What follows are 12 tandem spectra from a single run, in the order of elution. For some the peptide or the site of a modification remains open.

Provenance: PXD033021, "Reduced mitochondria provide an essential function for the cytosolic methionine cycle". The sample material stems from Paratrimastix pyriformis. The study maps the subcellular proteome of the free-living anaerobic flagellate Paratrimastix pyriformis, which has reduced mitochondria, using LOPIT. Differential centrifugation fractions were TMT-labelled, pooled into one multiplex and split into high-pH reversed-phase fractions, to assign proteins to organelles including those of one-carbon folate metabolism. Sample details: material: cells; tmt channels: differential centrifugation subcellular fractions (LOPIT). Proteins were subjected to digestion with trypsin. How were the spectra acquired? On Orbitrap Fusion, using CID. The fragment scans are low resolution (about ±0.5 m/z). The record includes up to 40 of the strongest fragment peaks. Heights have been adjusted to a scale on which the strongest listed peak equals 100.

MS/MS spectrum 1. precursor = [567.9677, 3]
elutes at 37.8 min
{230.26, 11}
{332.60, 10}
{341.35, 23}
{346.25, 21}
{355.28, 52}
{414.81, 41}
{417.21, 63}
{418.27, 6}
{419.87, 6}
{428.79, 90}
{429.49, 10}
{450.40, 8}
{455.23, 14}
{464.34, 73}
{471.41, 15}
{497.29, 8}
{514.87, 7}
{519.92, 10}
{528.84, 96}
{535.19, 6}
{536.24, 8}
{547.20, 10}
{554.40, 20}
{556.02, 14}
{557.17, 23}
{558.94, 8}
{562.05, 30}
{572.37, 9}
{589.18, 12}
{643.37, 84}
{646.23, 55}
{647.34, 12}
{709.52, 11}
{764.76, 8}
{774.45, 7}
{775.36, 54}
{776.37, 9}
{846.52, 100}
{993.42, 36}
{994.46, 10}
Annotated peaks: 346.25 y3 | 355.28 b4^2 | 414.81 y9-H2O^2 | 417.21 y4 | 418.27 y4 M+1 | 419.87 b5-H2O^2 | 428.79 b5^2 | 464.34 b6^2 | 471.41 b2 | 497.29 y10^2 | 519.92 b7-H2O^2 | 528.84 b7^2 | 554.40 b3-H2O | 562.05 prec-H2O^3 | 572.37 b3 | 589.18 y6 | 643.37 b10^2 | 646.23 y7 | 647.34 y7 M+1 | 709.52 b4 | 764.76 b13^2 | 775.36 y8 | 776.37 y8 M+1 | 846.52 y9 | 993.42 y10 | 994.46 y10 M+1
Sequences that fit:
1) [+229.1629]-KLTHFAEGGDAGNR | 90%
2) K[+229.1629]LTHFAEGGDAGNR | 5%
Localization is not certain.
Chemical formula: C70[13C]4H117N22[15N]O23
Mass error: +0.9 ppm
Matched intensity: 85%
Species: Paratrimastix pyriformis

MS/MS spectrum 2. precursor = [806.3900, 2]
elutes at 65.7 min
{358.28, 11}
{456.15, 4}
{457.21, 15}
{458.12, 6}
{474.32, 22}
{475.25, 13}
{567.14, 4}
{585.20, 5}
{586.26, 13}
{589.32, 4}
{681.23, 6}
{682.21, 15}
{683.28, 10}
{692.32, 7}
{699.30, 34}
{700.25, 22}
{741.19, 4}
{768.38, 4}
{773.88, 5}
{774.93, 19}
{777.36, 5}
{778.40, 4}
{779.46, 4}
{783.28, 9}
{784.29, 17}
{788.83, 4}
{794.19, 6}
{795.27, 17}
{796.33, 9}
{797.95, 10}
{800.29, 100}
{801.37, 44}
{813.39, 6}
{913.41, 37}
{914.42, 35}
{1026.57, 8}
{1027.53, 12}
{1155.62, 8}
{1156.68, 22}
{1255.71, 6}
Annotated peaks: 358.28 b3 | 456.15 y4-H2O | 457.21 b4 | 458.12 b4 M+1 | 474.32 y4 | 586.26 b5 | 589.32 y5 | 681.23 b6-H2O | 682.21 b6-NH3 | 692.32 y12^2 | 699.30 b6 | 783.28 y7-NH3 | 800.29 y7 | 801.37 y7 M+1 | 913.41 y8 | 1026.57 y9 | 1155.62 y10
Sequences that fit:
1) NDQVEIIPNDQGNR | 99%
Chemical formula: C65H106N22O26
Mass error: +0.4 ppm
Matched intensity: 59%
Species: Paratrimastix pyriformis

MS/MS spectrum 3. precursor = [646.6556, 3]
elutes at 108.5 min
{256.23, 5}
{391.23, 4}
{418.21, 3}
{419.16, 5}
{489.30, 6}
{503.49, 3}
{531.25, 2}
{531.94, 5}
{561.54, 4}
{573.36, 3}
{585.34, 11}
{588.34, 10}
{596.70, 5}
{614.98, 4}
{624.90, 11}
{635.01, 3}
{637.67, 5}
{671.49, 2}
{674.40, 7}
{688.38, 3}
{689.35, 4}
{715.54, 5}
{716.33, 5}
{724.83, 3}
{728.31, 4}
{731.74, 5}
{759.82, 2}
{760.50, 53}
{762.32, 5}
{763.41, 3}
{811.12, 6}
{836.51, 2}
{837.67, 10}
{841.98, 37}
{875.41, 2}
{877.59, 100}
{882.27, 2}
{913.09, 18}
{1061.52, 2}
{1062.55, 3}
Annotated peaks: 256.23 b3 | 419.16 b4 | 573.36 b6-H2O | 585.34 y16^3 | 624.90 y11^2 | 674.40 y12^2 | 688.38 y6 | 760.50 y14^2 | 837.67 b8 | 841.98 y15^2 | 877.59 y16^2 | 913.09 y17^2
Sequences that fit:
1) LAAYGDVFINDAFGTAHR | 99%
Chemical formula: C88H128N24O26
Mass error: +0.9 ppm
Matched intensity: 70%
Species: Paratrimastix pyriformis

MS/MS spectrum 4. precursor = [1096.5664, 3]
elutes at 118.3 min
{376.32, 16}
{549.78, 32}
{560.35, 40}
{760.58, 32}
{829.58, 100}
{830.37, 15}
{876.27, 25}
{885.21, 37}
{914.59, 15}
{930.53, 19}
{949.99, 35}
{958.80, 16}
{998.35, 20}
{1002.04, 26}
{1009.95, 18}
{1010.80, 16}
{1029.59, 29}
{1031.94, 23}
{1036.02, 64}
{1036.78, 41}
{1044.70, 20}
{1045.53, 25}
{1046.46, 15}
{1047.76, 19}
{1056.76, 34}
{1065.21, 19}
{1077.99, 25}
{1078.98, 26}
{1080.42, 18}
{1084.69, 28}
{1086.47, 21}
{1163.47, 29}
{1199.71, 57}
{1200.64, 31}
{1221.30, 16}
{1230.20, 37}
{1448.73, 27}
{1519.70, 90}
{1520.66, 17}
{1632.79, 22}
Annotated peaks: none made
Sequences that fit: unidentified

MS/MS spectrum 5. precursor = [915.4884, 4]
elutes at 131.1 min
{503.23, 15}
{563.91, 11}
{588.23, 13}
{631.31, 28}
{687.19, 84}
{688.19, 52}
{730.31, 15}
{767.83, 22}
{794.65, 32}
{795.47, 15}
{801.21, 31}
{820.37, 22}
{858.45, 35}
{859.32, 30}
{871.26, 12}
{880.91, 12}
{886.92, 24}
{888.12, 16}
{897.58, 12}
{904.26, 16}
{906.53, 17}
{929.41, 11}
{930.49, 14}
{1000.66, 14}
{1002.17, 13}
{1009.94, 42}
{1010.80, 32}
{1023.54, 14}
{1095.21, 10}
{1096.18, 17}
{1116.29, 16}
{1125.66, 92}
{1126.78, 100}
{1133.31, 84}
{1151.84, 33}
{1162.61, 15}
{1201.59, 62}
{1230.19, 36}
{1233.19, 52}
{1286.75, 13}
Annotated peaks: 503.23 y4 | 631.31 y5 | 730.31 y6 | 858.45 y7 | 929.41 y8 | 1000.66 y9 or y26^3 | 1151.84 b17^2 | 1201.59 b18^2 | 1230.19 b19^2 | 1286.75 b20^2
Sequences that fit:
1) [+229.1629]-SEN[+0.9840]VK[+229.1629]DEITIEGNDIDAVGLSAAQVQQISR | 50%
2) [+229.1629]-SENVK[+229.1629]DEITIEGN[+0.9840]DIDAVGLSAAQVQQISR | 25%
3) [+229.1629]-SENVK[+229.1629]DEITIEGNDIDAVGLSAAQVQQISR isolated at M+1 | 5%
4) other | 20%

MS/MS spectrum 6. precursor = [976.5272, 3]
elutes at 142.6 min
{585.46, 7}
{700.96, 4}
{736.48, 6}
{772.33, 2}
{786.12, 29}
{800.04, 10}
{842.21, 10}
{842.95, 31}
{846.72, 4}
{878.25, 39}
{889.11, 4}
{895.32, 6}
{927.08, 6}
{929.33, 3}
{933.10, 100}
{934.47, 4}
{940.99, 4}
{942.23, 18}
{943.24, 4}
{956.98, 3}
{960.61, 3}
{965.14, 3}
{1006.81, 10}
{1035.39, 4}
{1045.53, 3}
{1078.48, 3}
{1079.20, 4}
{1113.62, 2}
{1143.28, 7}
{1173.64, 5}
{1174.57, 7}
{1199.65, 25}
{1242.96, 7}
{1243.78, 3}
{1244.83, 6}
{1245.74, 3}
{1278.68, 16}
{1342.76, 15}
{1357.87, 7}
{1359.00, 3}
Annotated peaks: 585.46 b9^2 | 700.96 b11^2 | 736.48 b12^2 | 786.12 b13^2 | 842.95 b14^2 | 878.25 b15^2 | 933.10 b16-H2O^2 | 942.23 b16^2 | 1006.81 b17^2 | 1035.39 b18^2 | 1045.53 y10 | 1173.64 y11 | 1242.96 b22^2 | 1244.83 y12 | 1245.74 y12 M+1 | 1357.87 y13 | 1359.00 y13 M+1
Sequences that fit:
1) [+229.1629]-AC[+57.0215]GVSRPVIAC[+57.0215]AVLAQEGSQLSAQIL | 90%
Chemical formula: C122[13C]4H216N35[15N]O39S2
Mass error: +0.9 ppm
Matched intensity: 65%
Species: Paratrimastix pyriformis

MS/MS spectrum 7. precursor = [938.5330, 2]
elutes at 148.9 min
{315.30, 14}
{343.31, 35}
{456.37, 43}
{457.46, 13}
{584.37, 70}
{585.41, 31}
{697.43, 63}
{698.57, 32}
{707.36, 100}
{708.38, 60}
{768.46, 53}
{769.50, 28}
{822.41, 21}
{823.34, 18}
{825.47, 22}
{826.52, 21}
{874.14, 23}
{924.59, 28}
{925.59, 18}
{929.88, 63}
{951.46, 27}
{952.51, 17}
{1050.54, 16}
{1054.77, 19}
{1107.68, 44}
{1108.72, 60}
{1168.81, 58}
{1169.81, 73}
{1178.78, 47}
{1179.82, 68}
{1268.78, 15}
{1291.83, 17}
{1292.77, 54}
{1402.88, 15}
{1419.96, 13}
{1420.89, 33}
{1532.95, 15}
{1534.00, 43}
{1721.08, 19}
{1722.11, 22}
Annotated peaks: 315.30 a1 | 343.31 b1 | 456.37 b2 | 457.46 b2 M+1 | 584.37 b3 | 585.41 b3 M+1 | 697.43 b4 | 698.57 b4 M+1 | 707.36 y6 | 708.38 y6 M+1 | 768.46 b5 | 769.50 b5 M+1 | 822.41 y7 | 825.47 b6 | 924.59 b7 | 925.59 b7 M+1 | 929.88 prec-NH3^2 | 951.46 y8 | 952.51 y8 M+1 | 1050.54 y9 | 1107.68 y10 | 1168.81 b9 | 1178.78 y11 | 1291.83 y12 | 1419.96 y13 | 1532.95 y14
Sequences that fit:
1) [+229.1629]-LLQLAGVEDVFANTR isolated at M+1 | 99%
Chemical formula: C81[13C]4H140N21[15N]O25
Matched intensity: 66%
Species: Paratrimastix pyriformis

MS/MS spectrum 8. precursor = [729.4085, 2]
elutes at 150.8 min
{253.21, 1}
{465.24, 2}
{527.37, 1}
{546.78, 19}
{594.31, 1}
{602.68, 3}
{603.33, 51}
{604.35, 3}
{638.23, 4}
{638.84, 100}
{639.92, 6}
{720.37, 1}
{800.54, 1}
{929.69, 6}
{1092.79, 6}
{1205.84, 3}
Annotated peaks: 253.21 y2 | 800.54 b6 | 929.69 b7 | 1092.79 b8 | 1205.84 b9
Sequences that fit:
1) [+229.1629]-LALTTAEYLAY | 90%
Chemical formula: C66[13C]4H109N12[15N]O20
Mass error: +0.6 ppm
Matched intensity: 8%
Species: Paratrimastix pyriformis

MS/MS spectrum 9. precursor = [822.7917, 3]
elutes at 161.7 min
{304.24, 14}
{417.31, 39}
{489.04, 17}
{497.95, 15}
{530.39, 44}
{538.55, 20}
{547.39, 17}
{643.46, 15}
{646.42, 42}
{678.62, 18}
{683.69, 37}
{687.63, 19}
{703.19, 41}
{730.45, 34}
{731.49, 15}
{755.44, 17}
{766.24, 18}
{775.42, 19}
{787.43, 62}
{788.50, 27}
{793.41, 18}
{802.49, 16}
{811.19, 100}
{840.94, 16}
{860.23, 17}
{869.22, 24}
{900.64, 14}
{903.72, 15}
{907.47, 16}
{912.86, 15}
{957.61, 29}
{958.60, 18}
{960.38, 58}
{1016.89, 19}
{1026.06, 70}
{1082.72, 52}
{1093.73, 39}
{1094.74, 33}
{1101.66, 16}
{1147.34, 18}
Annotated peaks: 304.24 y2 | 417.31 y3 | 497.95 b7^2 | 530.39 y4 | 547.39 b3 | 643.46 y5 | 646.42 b4 | 683.69 b12^2 | 687.63 y15^2 | 703.19 b13-H2O^2 | 730.45 y6 | 731.49 y6 M+1 | 755.44 b14^2 | 787.43 y7 | 788.50 y7 M+1 | 793.41 b5 | 840.94 b16^2 | 860.23 b17-H2O^2 | 869.22 b17^2 | 900.64 y8 | 903.72 b18-H2O^2 | 907.47 b6 | 912.86 b18^2 | 957.61 y9 | 958.60 y9 M+1 | 960.38 y20^2 | 1026.06 b20^2 | 1093.73 b8 | 1094.74 b8 M+1 | 1101.66 y11
Sequences that fit:
1) [+229.1629]-GFLVFNSVGGGTGSGLGSLLLER | 99%
Chemical formula: C108[13C]4H181N28[15N]O33
Mass error: +2.1 ppm
Matched intensity: 74%
Species: Paratrimastix pyriformis

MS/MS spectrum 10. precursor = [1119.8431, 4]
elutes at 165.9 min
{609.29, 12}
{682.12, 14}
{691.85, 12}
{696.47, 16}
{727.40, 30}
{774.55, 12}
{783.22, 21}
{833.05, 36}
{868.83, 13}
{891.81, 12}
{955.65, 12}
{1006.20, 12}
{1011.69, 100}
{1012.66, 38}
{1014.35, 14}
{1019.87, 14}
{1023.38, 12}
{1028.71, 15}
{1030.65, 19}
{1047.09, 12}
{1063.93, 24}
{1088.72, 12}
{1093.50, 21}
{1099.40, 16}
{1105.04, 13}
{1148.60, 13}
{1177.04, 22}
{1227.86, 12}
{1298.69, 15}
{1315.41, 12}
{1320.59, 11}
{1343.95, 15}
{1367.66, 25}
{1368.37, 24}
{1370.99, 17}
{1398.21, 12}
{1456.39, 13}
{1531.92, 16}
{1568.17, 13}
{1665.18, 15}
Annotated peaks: 774.55 y5 | 833.05 b15^2 | 1011.69 b19^2 | 1030.65 y7 | 1047.09 b20^2 | 1148.60 y18^2 | 1227.86 y20^2 | 1370.99 y23^2
Sequences that fit:
1) [+229.1629]-GWAAPLDPATTAALVASQAASAVAQQQQQQQQQQQQAAK[+229.1629] isolated at M+1 | 60%
2) other | 40%

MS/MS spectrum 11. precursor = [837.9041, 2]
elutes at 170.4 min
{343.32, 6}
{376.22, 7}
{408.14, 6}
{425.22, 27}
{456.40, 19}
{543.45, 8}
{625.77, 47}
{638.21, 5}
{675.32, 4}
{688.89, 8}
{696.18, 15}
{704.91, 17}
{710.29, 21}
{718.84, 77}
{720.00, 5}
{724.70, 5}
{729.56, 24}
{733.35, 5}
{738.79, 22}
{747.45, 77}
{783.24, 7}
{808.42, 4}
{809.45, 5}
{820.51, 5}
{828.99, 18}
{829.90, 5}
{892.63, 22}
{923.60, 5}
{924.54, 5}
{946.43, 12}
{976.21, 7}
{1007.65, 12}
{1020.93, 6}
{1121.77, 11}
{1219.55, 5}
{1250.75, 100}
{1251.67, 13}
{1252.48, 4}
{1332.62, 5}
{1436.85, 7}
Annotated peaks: 343.32 b1 | 425.22 y3 | 456.40 b2 | 543.45 b3 | 729.56 b4 | 783.24 y6 | 828.99 prec-H2O^2 | 892.63 b5 | 946.43 y7 | 1007.65 b6 | 1121.77 b7 | 1219.55 y9 | 1250.75 b8 | 1251.67 b8 M+1 | 1332.62 y10 | 1436.85 b9
Sequences that fit:
1) [+229.1629]-ILSWYDNEWGY | 99%
Chemical formula: C78[13C]4H108N15[15N]O22
Mass error: +0.5 ppm
Matched intensity: 45%
Species: Paratrimastix pyriformis

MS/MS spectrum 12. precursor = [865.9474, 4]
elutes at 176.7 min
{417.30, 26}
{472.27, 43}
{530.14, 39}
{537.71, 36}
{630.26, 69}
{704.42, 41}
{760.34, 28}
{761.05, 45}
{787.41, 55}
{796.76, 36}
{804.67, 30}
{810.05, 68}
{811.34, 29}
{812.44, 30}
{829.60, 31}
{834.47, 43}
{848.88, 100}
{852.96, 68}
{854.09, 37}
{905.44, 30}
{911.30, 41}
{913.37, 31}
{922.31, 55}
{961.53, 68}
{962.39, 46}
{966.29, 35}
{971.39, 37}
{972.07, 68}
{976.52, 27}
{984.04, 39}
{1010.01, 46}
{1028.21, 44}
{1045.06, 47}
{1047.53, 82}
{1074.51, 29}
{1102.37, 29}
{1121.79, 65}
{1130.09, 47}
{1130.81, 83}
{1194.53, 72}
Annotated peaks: none made
Sequences that fit: no confident match